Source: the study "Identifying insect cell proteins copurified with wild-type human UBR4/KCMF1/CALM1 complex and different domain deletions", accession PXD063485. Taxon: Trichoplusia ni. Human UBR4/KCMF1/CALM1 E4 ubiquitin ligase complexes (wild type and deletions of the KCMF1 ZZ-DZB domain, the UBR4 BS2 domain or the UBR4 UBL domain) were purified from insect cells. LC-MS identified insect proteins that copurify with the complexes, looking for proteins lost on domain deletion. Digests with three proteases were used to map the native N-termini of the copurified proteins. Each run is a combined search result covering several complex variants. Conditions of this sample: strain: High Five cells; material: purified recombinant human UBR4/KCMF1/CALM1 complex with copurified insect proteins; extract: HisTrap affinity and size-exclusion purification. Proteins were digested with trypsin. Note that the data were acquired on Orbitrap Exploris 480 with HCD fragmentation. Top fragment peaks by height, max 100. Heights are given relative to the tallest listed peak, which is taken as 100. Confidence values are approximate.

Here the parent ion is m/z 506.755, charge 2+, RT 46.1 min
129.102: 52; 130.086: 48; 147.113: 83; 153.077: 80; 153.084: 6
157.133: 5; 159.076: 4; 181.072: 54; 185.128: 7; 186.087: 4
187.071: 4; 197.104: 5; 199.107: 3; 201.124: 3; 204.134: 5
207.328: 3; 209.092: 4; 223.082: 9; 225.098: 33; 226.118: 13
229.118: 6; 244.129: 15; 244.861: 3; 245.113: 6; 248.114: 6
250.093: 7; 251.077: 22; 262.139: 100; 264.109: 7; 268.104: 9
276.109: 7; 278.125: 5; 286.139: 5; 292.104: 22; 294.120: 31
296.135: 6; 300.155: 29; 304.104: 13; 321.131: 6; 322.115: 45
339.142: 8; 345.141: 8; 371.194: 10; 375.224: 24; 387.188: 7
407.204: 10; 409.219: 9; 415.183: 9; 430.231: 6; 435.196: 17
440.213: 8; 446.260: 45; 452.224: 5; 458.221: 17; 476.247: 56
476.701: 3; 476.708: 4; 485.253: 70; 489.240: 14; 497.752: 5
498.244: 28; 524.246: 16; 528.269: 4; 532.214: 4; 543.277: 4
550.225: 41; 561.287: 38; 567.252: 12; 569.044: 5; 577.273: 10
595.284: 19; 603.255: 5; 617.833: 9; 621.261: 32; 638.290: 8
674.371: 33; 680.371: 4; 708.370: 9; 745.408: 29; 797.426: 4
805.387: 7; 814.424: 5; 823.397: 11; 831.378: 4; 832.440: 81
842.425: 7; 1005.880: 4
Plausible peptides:
1. [Carbamyl]-HSAIDALDK, 90%
Modifications: carbamylation on the N-terminus | Monoisotopic mass: 1011.4985 Da | Matched intensity: 56% | Backbone bonds with an ion: 8 of 8 | Protein match: Perilipin-4-like isoform X1 (LOC113502218, A0A7E5WFK9) | Location: 72-80 | Species: Trichoplusia ni | Precursor neutral mass: 1011.495 Da | Order not fixed by the main ion series: none
Assignments: y_2 at 262.139, y_1 at 147.113, y_8 at 832.440, a_1 at 153.077, b_1 at 181.072, y_1-H2O at 129.102, y_1-NH3 at 130.086, y_4 at 446.260, y_5 at 561.287, y_6 at 674.371, y_7 at 745.408, internal AID at 300.155, parent-NH3^2 at 498.244, y_3 at 375.224, y_2-H2O at 244.129, b_5 at 567.252, internal AIDA at 371.194, b_2 at 268.104, internal DALD at 415.183, b_3 at 339.142, b_6 at 638.290, internal SAID at 387.188, b_2-H2O at 250.093, internal AI at 185.128, b_3-H2O at 321.131, internal ID at 229.118, y_2-NH3 at 245.113, y_8-H2O at 814.424, b_4 at 452.224, parent-H2O^2 at 497.752, internal AI-CO at 157.133, internal DA at 187.071, y_5-H2O at 543.277, internal SA at 159.076, internal ID-CO at 201.124